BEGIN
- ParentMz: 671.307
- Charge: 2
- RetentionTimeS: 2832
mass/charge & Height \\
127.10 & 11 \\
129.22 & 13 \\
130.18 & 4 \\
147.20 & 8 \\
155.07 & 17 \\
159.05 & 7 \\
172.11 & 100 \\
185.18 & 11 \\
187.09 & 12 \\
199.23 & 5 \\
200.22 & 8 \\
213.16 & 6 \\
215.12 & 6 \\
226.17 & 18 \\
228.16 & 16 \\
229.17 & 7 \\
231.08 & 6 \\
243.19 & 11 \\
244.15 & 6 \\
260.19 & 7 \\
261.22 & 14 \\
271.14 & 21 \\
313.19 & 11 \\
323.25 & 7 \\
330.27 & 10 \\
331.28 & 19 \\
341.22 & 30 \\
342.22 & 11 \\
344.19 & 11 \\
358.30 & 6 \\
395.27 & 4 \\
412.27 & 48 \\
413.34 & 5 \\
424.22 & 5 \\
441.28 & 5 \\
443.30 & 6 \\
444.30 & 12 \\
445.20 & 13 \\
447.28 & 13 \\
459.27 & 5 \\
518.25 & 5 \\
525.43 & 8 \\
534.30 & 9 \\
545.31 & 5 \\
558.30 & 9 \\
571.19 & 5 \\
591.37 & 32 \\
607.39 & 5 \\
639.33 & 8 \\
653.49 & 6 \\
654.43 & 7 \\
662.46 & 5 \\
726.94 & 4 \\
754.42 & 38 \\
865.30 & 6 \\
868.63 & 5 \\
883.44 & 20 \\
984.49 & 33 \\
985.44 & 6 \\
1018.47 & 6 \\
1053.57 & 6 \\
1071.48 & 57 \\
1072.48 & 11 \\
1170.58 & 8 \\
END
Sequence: GNVSTEYGSWNK
Est. probability: 99%
Theoretical neutral mass: 1340.5997 Da
Explained intensity: 58%
Order not fixed by the main ion series: G1-N2
Assignments:
m/z 147.20: y1
m/z 261.22: y2
m/z 447.28: y3
m/z 534.30: y4
m/z 591.37: y5
m/z 754.42: y6
m/z 883.44: y7
m/z 984.49: y8
m/z 1071.48: y9
m/z 1170.58: y10
m/z 172.11: b2
m/z 271.14: b3
m/z 358.30: b4
m/z 459.27: b5
m/z 129.22: y1-18
m/z 155.07: b2-17
m/z 341.22: b4-17
m/z 441.28: b5-18
m/z 571.19: b6-17
m/z 330.27: a4
m/z 243.19: a3 or y2-18
m/z 662.46: p-18^2
m/z 159.05: W immonium
m/z 985.44: y8 iso1
m/z 1072.48: y9 iso1

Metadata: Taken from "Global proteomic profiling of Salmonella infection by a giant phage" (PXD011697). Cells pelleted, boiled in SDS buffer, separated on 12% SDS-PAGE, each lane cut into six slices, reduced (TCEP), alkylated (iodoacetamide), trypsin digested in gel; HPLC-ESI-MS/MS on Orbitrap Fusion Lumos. Sample details: organism: Salmonella enterica serovar Typhimurium; material: cells; medium: M9CA medium with glucose. enzyme=trypsin. Measured on Orbitrap Fusion Lumos. Low-resolution MS/MS; allow 0.5 m/z on fragment masses.